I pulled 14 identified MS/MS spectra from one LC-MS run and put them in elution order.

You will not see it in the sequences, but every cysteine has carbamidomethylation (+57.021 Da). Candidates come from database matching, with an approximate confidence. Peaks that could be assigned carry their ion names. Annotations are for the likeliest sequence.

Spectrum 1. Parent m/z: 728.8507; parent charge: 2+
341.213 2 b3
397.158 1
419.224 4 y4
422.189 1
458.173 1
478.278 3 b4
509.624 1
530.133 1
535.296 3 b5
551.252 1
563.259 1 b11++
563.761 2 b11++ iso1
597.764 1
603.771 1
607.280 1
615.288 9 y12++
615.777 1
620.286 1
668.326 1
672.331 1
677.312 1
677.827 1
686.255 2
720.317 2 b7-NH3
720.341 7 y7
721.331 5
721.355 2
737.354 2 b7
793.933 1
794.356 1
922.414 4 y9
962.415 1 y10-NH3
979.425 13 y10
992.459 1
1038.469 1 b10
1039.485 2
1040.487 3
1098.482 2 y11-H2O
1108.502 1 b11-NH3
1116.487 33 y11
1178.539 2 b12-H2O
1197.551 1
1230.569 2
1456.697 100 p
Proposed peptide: NIIHGSDSVDSANK
Conf.: 99%
Other possibilities: none

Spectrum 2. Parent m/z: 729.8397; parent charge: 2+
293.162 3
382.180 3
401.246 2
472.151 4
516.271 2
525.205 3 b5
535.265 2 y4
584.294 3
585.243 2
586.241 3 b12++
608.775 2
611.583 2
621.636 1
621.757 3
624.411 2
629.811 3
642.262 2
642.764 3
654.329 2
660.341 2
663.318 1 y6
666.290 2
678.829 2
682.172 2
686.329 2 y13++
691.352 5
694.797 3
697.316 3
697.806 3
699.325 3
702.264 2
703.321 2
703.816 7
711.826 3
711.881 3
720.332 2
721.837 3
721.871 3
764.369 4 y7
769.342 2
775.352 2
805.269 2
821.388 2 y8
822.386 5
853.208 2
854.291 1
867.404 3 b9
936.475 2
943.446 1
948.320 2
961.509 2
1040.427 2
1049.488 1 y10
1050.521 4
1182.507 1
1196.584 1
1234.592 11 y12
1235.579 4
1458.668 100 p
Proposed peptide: SHGQDLGTAGSCLR
Conf.: 90%
Other possibilities: none

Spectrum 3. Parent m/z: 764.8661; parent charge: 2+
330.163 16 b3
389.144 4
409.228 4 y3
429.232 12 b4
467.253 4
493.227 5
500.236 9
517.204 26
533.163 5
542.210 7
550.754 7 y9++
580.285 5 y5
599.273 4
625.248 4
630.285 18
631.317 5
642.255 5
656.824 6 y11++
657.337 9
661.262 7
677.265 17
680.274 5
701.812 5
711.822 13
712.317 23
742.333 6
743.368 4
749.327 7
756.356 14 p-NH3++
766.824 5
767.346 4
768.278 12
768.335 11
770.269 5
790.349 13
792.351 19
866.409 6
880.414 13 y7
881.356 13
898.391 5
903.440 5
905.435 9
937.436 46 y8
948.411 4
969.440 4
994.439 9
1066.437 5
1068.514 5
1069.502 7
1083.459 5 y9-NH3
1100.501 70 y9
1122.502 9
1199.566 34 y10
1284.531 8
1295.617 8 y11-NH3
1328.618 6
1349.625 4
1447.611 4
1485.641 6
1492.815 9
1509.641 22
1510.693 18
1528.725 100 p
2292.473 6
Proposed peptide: TDIVYGNWNGPHR
Conf.: 99%
Other possibilities: none

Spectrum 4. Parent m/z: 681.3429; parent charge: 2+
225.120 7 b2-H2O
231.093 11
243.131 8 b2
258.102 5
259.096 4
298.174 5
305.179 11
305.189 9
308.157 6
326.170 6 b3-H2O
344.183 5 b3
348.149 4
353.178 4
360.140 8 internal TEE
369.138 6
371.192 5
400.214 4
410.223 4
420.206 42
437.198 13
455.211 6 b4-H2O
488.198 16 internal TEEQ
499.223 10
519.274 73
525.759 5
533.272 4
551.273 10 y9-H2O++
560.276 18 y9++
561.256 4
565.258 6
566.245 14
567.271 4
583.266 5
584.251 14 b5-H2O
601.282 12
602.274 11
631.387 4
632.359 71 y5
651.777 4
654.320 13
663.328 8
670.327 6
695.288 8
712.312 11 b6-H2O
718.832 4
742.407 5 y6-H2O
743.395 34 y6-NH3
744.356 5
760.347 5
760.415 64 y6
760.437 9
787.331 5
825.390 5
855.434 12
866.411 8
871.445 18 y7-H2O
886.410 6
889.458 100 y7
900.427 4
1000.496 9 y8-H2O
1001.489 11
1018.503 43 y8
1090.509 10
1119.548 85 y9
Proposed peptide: ELTEEQKDEIK
Conf.: 99%
Other possibilities: none

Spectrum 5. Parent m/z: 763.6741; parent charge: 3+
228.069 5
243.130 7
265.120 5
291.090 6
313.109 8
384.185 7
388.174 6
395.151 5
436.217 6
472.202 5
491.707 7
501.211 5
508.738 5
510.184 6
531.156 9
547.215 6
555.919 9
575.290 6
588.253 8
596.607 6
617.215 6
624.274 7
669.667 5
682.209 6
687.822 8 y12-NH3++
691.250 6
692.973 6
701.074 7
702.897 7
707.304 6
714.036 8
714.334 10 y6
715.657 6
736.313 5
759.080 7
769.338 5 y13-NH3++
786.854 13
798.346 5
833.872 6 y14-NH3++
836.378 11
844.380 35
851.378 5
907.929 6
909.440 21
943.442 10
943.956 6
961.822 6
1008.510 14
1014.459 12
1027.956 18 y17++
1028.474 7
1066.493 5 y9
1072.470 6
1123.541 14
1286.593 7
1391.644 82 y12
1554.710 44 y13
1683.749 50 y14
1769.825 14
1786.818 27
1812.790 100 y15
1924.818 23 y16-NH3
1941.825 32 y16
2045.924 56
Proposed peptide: FSLEEEYPDLSQHNNHMAK
Conf.: 99%
Other possibilities: none

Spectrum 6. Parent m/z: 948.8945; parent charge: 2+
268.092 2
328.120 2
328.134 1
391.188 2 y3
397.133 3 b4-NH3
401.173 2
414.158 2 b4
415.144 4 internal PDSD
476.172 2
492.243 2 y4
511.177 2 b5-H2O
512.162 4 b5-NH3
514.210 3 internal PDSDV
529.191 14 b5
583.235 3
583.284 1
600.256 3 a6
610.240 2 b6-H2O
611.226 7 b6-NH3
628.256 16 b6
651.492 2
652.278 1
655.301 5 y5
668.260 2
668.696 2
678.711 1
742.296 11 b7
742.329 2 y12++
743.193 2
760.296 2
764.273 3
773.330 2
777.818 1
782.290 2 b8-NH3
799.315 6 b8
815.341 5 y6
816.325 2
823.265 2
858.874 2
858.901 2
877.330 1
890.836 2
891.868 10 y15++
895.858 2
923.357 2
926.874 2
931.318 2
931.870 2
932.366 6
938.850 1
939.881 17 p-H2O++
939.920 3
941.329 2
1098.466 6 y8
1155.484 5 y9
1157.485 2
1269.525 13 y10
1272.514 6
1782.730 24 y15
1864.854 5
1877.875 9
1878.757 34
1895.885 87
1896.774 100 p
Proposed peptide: NPDSDVNGPWCYTTDR
Conf.: 99%
Other possibilities: none

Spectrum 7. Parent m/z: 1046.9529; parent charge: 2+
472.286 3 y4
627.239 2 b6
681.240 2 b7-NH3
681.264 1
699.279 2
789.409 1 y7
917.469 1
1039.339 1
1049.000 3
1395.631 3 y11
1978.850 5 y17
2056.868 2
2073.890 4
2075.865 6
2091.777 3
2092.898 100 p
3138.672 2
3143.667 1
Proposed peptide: NPDGDQAPWCYTTDPTVR
Conf.: 90%
Other possibilities: none

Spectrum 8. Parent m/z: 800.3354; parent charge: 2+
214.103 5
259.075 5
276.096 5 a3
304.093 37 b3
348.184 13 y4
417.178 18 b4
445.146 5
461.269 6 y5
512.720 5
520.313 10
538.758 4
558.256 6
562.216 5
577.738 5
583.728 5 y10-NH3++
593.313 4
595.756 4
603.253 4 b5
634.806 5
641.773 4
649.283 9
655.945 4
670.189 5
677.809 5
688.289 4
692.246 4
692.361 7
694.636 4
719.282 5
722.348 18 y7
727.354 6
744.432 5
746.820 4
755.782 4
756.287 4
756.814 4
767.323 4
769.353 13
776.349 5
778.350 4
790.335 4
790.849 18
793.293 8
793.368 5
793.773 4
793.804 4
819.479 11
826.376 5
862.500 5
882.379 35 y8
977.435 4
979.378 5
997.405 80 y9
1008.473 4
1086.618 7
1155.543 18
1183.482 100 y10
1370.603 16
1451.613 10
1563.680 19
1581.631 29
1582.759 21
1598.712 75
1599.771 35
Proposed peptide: DGMIWDCTCIGSGK
Conf.: 99%
Other possibilities: none

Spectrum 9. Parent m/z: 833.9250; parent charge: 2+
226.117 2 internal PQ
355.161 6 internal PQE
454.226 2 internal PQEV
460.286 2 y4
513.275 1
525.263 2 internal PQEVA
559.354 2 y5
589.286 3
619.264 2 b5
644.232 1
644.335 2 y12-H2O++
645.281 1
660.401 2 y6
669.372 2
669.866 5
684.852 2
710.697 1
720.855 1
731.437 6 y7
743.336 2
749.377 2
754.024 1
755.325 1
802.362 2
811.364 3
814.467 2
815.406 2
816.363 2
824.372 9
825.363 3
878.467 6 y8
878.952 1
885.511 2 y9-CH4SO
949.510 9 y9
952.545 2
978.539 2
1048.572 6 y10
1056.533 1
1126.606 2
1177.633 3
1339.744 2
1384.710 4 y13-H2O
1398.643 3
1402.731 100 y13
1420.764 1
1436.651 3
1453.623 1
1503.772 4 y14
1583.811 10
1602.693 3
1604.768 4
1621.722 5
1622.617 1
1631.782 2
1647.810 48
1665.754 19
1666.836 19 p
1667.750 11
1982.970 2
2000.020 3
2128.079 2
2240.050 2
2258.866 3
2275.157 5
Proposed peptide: YTPQEVAM[Oxidation]ATVTALR
Conf.: 99%
Other possibilities: none

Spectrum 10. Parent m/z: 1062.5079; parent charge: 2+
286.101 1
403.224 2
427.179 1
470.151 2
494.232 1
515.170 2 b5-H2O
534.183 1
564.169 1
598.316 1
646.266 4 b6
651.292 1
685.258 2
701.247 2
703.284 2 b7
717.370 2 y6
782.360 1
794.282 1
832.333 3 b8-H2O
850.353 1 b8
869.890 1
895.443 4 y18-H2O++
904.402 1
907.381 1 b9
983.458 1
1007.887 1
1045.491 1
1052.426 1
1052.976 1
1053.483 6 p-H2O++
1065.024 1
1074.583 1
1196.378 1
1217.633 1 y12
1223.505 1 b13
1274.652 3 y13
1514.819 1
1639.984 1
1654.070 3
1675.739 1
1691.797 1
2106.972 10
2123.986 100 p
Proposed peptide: SDNSEIGFGSGTAALEQAIEK
Conf.: 90%
Other possibilities: none

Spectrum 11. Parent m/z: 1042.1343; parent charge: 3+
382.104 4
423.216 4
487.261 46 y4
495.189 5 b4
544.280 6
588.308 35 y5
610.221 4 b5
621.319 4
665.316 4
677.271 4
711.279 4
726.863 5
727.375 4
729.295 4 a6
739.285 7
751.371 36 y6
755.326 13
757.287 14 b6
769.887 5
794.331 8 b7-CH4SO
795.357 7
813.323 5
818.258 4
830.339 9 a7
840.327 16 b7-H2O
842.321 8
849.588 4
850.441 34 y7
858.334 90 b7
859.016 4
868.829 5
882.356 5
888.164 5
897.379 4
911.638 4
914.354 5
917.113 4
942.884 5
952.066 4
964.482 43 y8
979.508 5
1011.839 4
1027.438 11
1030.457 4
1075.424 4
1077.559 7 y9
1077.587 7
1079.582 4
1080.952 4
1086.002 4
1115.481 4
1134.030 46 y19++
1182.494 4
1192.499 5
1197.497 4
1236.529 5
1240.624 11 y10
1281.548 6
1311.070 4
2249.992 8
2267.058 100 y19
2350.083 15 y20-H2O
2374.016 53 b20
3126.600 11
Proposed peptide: SM[Oxidation]M[Oxidation]LDFTPPEVSEDCLYLNVYTPSQR
Conf.: 90%
Other possibilities: none

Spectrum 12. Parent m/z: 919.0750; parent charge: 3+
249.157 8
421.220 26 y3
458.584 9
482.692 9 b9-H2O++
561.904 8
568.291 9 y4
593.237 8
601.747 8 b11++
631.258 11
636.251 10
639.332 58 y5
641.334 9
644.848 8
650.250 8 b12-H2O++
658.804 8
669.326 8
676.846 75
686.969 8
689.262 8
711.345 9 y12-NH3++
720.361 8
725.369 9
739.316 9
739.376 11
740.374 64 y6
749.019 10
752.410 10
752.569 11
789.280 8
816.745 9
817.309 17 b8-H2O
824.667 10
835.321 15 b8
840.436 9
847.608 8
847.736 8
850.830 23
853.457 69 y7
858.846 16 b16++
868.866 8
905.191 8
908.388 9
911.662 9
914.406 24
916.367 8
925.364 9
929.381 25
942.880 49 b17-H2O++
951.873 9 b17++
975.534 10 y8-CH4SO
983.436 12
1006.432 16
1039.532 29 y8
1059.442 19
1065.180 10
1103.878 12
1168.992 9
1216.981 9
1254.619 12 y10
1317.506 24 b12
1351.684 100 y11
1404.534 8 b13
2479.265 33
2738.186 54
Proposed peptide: HSDGSYSTFGYDSPNTWLTAFVM[Oxidation]R
Conf.: 90%
Other possibilities: none

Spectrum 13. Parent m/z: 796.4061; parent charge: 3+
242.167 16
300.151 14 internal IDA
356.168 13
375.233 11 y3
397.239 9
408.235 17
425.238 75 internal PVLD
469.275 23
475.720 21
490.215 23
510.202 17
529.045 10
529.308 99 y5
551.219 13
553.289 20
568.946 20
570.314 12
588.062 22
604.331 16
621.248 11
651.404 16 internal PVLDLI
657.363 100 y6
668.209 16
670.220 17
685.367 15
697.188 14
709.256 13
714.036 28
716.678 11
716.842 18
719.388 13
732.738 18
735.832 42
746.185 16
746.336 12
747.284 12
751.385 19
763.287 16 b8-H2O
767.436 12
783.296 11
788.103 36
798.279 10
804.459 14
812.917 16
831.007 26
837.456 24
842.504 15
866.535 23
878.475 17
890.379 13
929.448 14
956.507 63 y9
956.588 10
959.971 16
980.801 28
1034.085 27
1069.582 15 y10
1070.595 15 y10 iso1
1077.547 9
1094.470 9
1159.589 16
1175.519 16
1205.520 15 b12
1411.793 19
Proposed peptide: DGSISSSM[Oxidation]PVLDLIDAIQPGSIR
Conf.: 90%
Other possibilities: none

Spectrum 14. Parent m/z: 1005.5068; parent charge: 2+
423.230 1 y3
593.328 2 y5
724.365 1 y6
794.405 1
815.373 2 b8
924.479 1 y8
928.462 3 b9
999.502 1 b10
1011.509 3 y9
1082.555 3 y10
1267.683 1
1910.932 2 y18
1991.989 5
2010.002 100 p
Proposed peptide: VPSTETEALASSLMGLFEK
Conf.: 90%
Other possibilities: none

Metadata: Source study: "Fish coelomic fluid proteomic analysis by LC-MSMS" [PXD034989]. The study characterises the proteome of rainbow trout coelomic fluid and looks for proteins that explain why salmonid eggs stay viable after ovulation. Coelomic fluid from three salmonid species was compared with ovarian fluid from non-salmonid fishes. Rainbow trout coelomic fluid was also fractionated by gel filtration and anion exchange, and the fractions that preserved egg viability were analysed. Digested with trypsin. Instrument of acquisition: timsTOF Pro.